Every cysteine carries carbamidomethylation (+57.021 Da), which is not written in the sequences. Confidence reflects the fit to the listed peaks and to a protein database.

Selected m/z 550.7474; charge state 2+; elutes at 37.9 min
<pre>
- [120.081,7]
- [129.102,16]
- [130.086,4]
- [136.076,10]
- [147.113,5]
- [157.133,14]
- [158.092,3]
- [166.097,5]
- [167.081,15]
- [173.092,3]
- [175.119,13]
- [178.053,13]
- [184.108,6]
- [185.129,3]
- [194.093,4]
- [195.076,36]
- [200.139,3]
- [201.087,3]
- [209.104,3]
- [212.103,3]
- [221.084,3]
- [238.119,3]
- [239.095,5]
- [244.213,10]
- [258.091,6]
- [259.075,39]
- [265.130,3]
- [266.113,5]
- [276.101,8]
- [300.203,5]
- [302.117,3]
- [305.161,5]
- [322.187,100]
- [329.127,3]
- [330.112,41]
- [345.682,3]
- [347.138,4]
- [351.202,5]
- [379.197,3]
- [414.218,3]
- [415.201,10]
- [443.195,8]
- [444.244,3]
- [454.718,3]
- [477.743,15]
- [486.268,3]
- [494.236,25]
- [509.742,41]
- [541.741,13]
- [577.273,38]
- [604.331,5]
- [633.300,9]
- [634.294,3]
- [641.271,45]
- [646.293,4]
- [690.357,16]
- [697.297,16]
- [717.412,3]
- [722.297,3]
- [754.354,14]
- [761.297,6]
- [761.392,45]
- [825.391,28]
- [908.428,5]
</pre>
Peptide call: QM[Oxidation]AIM[Oxidation]GDFR, almost certain, 99%
Mods: oxidation on M2 and oxidation on M5; Formula: C45H73N13O15S2; Theoretical neutral mass: 1099.4791 Da; Precursor mass error: +1.1 ppm; Intensity explained: 62%; Bond coverage: 6 of 8; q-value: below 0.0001; Protein match: aspartate--tRNA ligase (EHI_175050, C4LZN0); Neutral mass: 1099.480 Da; Residues the ladder does not order: Q1-M2, G6-D7
Marked peaks:
175.119	y1
322.187	y2
494.236	y4
641.271	y5
754.354	y6
825.391	y7
276.101	b2
347.138	b3
158.092	y1-NH3
305.161	y2-NH3
577.273	y5-CH4SO
690.357	y6-CH4SO
761.392	y7-CH4SO
908.428	y8-CH4SO
212.103	b2-CH4SO
258.091	b2-H2O
259.075	b2-NH3
329.127	b3-H2O
330.112	b3-NH3
443.195	b4-NH3
761.297	b7-H2O
541.741	parent-H2O^2+
157.133	int AI-CO
185.129	int AI
120.081	imm F

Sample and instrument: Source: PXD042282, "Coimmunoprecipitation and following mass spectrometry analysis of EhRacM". Sampled organism(s): Entamoeba histolytica HM-1:IMSS. Sample conditions: strain: HM-1:IMSS; material: trophozoites; genotype: HA-EhRacM overexpression; treatment: DSP crosslinking; medium: BIS medium; extract: anti-HA co-immunoprecipitation eluate. Cleaved with trypsin. Instrument of acquisition: Orbitrap Fusion Lumos.